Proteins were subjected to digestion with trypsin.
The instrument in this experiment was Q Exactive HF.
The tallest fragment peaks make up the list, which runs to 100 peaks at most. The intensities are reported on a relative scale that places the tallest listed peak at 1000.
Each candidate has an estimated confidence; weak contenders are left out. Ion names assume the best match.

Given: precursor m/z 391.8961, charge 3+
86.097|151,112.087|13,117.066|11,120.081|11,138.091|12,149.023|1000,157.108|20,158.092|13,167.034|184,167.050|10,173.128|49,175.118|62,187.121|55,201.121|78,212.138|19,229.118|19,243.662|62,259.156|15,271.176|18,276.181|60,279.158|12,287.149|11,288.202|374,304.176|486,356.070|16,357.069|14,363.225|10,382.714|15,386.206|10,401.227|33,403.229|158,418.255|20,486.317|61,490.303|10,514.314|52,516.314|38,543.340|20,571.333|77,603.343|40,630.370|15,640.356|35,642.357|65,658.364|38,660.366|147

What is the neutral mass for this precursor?
Subtract 1.00728 from the m/z and multiply the result by 3: 1172.666 Da.

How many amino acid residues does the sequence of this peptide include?
10 residues long.

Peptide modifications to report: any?
Modifications to report: none.

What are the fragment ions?
imm(L/I) = 86.097; imm(R-NH3) = 112.087; imm(F) = 120.081; y1-H2O = 157.108; y1-NH3 = 158.092; y1 = 175.118; b3++ = 201.121; int ID = 229.118; y2-NH3 = 271.176; a2 = 276.181; b2-NH3 = 287.149; y2 = 288.202; b2 = 304.176; y3-NH3 = 386.206; b3 = 401.227; y3 = 403.229; a4 = 486.317; b4 = 514.314; y4 = 516.314; a5 = 543.340; b5 = 571.333; y5 = 603.343; a6 = 630.370; b6-H2O = 640.356; y6-H2O = 642.357; b6 = 658.364; y6 = 660.366

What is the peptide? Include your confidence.
RFPIGSIDLR - 99%

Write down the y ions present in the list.
y1, y2, y3, y4, y5 and y6.